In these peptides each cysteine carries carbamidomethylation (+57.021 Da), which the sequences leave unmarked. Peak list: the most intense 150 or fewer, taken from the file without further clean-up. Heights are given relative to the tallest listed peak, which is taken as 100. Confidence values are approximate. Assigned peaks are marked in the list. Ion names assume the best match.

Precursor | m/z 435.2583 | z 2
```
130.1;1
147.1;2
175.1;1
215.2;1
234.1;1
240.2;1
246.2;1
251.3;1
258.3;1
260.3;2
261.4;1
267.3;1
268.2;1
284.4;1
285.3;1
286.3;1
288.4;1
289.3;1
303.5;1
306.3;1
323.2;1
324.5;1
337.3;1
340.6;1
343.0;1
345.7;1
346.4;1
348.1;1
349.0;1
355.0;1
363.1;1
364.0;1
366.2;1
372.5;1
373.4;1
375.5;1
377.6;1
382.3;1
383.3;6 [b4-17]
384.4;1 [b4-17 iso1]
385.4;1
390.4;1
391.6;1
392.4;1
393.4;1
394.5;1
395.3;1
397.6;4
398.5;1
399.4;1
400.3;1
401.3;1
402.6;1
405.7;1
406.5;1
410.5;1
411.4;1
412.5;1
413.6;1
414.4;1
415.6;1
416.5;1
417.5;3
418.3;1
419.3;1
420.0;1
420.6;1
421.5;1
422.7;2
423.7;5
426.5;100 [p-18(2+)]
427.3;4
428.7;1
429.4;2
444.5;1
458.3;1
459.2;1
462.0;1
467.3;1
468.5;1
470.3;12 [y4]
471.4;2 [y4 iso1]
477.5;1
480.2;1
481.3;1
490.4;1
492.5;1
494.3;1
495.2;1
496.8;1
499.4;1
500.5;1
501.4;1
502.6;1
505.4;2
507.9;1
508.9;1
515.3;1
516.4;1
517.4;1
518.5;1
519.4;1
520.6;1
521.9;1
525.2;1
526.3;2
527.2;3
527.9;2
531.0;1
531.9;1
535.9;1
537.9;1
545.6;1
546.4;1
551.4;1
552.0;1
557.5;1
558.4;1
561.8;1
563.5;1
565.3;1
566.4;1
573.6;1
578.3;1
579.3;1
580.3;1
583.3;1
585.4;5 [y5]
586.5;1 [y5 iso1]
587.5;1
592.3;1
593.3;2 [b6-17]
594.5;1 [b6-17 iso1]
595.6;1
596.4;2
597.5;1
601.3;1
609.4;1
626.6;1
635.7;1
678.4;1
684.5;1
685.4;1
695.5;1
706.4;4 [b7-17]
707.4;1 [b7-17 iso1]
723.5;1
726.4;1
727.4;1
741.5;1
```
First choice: QGVDPIIK (99%)
Modified residues: none | Theoretical neutral mass: 868.5018 Da | Precursor error: +0.3 ppm | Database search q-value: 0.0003 | Observed mass: 868.502 Da | Order not fixed by the main ion series: Q1-V3, P5-K8

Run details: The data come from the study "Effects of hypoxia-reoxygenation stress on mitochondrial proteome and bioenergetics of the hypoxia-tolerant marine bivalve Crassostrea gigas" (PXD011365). The sample material stems from Magallana gigas. Sample details: material: gill mitochondria; extract: phosphoprotein-enriched mitochondrial proteins. Proteins were cut into peptides with trypsin. The technique used to fragment the peptides was CID. Fragment tolerance: 0.5 m/z.